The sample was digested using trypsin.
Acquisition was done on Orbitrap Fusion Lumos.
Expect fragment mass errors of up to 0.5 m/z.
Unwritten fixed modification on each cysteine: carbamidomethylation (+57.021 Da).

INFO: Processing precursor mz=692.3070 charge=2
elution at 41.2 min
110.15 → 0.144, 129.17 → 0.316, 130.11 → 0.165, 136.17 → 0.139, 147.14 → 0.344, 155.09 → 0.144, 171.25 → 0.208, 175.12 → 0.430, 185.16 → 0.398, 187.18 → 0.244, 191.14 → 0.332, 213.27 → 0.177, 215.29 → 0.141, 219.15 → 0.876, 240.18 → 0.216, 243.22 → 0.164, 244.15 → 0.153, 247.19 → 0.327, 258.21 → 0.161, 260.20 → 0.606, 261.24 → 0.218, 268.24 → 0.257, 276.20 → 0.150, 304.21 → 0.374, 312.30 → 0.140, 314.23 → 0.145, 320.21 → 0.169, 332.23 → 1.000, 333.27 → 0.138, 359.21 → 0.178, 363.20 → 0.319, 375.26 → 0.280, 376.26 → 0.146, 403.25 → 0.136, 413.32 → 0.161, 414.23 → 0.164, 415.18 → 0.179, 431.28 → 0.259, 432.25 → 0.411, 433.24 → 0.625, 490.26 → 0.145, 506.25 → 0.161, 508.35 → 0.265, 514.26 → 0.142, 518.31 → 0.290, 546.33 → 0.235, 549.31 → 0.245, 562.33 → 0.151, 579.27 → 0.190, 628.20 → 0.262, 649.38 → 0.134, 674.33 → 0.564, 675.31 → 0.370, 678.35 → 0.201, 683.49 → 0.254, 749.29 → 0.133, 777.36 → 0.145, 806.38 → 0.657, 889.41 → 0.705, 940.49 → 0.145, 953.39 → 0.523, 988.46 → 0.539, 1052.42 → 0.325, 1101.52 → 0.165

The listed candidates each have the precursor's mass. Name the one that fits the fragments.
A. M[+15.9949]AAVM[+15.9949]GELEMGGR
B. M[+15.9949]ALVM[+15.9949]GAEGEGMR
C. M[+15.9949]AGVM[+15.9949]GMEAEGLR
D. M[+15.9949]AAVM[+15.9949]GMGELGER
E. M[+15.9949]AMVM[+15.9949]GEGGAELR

Answer B: M[+15.9949]ALVM[+15.9949]GAEGEGMR. Count of matched b and y ions: 3 for A, 13 for B, 8 for C, 3 for D and 2 for E.

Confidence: almost certain, 99%
Explained peaks:
175.12	y1
363.20	y3
549.31	y5
678.35	y6
749.29	y7
375.26	y7 2+
806.38	y8
953.39	y9
1052.42	y10
219.15	b2
332.23	b3
431.28	b4
314.23	b3-H2O
413.32	b4-H2O
191.14	a2
304.21	a3
403.25	a4
683.49	parent-H2O 2+